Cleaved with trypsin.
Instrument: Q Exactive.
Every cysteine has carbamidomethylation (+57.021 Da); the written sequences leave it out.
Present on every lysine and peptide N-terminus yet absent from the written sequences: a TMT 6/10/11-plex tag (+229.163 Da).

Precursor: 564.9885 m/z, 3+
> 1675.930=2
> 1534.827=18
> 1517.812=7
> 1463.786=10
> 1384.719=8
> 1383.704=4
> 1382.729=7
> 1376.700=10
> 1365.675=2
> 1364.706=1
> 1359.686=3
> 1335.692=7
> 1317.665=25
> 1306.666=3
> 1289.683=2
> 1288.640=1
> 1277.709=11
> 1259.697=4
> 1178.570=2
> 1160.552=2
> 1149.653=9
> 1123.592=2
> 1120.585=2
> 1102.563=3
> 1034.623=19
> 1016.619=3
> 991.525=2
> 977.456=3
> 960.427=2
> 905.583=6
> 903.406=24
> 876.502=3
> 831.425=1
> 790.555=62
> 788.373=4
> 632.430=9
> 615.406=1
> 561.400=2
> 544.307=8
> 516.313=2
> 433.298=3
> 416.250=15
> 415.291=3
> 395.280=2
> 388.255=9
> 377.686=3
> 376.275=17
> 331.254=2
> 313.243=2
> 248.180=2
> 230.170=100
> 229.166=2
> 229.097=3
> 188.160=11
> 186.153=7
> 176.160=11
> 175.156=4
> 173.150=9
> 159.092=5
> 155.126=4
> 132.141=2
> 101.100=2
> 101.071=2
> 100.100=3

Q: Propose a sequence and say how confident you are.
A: WQDEDGKK
How sure: secure, 99%

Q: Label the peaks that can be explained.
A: 101.07 is immonium Q, 159.09 is immonium W, 230.17 is whole tag, 376.28 is y1, 388.26 is a1, 416.25 is b1, 516.31 is a2, 544.31 is b2, 788.37 is b4, 790.56 is y3, 903.41 is b5, 905.58 is y4, 960.43 is b6, 1016.62 is y5-H2O, 1034.62 is y5, 1149.65 is y6, 1259.70 is y7-H2O, 1277.71 is y7

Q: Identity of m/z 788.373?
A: m/z 788.373 is b4: the first 4 residues (WQDE), charge 1+.

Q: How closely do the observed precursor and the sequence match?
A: -0.9 ppm, based on a calculated m/z of 564.9890.

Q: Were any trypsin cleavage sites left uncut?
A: 1 missed: after K7.

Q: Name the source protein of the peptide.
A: Large ribosomal subunit protein uL3 (RPL3, P39023), residues 137 to 144.